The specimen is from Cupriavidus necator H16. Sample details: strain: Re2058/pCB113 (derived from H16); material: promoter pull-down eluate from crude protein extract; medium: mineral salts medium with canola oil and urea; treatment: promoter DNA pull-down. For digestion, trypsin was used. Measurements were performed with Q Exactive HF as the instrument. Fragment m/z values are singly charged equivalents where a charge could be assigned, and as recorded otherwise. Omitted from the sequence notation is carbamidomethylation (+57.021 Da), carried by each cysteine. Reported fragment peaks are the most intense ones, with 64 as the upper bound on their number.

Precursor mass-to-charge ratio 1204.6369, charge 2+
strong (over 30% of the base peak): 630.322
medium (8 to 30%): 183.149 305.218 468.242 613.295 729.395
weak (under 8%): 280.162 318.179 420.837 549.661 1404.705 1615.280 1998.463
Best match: LSPIEQSSTAGPVDVVVVPGSANGK [low]
Measured neutral mass: 2407.259 Da
Annotated peaks: 630.32 = y7, 729.40 = y8, 613.30 = y7-NH3, 468.24 = int. PIEQ, 318.18 = y3, 280.16 = b3-H2O